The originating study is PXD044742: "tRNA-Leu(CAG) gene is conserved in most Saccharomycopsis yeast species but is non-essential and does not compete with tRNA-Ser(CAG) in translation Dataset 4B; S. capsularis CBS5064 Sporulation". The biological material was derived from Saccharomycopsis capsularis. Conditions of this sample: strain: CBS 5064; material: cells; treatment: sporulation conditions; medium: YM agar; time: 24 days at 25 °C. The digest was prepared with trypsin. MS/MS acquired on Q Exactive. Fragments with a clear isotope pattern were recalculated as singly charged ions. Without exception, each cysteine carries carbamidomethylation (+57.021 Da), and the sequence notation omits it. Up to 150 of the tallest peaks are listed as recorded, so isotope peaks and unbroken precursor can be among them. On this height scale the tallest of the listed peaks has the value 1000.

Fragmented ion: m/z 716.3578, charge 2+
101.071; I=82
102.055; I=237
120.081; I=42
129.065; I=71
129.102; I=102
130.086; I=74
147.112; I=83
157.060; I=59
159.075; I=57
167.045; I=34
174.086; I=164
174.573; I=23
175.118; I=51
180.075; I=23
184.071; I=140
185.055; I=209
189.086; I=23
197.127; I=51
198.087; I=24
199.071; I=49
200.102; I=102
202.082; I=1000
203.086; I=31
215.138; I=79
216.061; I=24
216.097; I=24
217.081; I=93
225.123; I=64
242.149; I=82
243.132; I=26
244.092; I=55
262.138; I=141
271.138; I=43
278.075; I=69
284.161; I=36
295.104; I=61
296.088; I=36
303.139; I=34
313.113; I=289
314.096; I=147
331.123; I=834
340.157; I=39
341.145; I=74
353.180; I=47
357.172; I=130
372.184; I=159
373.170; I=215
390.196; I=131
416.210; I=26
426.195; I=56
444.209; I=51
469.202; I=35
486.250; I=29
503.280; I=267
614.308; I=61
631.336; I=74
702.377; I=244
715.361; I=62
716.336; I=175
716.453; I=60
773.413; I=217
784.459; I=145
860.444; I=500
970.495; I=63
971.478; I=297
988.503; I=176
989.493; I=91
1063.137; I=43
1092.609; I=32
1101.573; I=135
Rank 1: NSEIQSAAQIQDK, 0.99
Modified residues: none; Precursor mass error: +0.6 ppm; From protein: Zinc finger-containing protein (DASC09_015550, A0AAV5QIB5); Residues: 86-98; Precursor neutral mass: 1430.701 Da
Labelled peaks:
ion	m/z
Imm-Q	101.071
Imm-E	102.055
y1-H2O	129.102
y1-NH3	130.086
y1	147.112
int SA	159.075
a2	174.086
b2-H2O	184.071
b2-NH3	185.055
int SE-CO	189.086
int QS-H2O	198.087
int SE-H2O	199.071
int AQ	200.102
b2	202.082
b2 M+1	203.086
int EI-CO	215.138
int QS	216.097
int SE	217.081
int EI-H2O	225.123
int IQ	242.149
int EI	243.132
int QD	244.092
y2	262.138
int AAQ	271.138
b3-H2O	313.113
b3-NH3	314.096
b3	331.123
y3-H2O	372.184
y3-NH3	373.170
y3	390.196
a4	416.210
b4-H2O	426.195
b4	444.209
y4-NH3	486.250
y4	503.280
y5-NH3	614.308
y5	631.336
y6	702.377
y7	773.413
y8	860.444
y9-H2O	970.495
y9-NH3	971.478
y9	988.503